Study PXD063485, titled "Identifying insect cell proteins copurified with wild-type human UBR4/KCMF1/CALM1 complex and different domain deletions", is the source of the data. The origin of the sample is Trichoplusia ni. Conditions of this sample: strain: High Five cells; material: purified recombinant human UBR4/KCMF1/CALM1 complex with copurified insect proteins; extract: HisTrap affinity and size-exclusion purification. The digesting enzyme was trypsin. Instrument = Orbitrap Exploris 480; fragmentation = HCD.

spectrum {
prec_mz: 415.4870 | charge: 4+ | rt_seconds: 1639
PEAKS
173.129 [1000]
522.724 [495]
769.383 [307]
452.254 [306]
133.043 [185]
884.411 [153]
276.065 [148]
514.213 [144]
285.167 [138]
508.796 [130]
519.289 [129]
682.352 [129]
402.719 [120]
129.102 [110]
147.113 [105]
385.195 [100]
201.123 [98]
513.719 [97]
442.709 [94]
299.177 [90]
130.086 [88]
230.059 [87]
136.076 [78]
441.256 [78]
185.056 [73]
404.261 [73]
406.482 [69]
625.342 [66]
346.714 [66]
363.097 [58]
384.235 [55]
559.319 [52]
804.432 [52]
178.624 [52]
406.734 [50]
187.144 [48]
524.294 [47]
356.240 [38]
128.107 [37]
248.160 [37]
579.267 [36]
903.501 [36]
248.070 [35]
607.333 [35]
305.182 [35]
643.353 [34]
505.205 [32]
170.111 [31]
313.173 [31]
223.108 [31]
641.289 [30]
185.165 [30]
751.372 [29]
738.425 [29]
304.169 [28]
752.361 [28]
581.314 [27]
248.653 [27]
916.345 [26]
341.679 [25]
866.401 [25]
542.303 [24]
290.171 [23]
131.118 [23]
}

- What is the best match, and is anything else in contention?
  1. RQVGTTLVNRTQGTK	0.99

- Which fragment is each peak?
  y1-H2O	129.102
y1-NH3	130.086
y1	147.113
y2	248.160
b2	285.167
y3	305.182
b6-H2O(2+)	313.173
a3	356.240
b3	384.235
y7(2+)	402.719
b4	441.256
y8(2+)	452.254
y9(2+)	508.796
b5-H2O	524.294
b5	542.303
y10(2+)	559.319
b6-H2O	625.342
b6	643.353
b7-H2O	738.425
y7	804.432
y8	903.501

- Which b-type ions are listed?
  b2, b3, b4, b5 and b6.

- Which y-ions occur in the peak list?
  y1, y2, y3, y7, y8, y9 and y10.